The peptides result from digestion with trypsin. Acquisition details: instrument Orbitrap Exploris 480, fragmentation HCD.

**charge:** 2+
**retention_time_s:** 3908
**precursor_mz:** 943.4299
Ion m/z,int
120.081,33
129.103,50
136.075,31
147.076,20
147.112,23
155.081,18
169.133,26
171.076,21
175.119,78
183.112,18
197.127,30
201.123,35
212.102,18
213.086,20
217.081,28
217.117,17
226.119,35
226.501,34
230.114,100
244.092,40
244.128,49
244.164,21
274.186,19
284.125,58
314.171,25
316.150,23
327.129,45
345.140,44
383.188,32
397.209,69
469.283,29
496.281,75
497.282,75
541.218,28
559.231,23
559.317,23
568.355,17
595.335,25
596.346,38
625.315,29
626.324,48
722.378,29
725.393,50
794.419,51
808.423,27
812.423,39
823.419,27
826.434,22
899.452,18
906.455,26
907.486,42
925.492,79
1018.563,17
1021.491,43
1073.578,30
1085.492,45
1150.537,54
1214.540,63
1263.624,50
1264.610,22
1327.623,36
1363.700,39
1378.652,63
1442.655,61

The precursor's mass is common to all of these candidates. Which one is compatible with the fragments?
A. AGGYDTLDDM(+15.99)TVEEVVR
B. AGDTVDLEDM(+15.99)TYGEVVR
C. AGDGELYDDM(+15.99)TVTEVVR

B (AGDTVDLEDM(+15.99)TYGEVVR). Looking at matched b and y ions, we get 2 for A, 12 for B and 3 for C.

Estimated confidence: very high, 99%
Fragment annotation: Y immonium 136.08 | y1 175.12 | b3 244.09 | y2 274.19 | internal DTV 316.15 | b4-H2O 327.13 | b4 345.14 | b6-H2O 541.22 | b6 559.23 | y5 559.32 | y6 722.38 | y7 823.42 | y9-CH4SO 1021.49 | y9 1085.49 | y10-CH4SO 1150.54 | y10 1214.54 | y11-CH4SO 1263.62 | y11 1327.62 | y12-CH4SO 1378.65 | y12 1442.66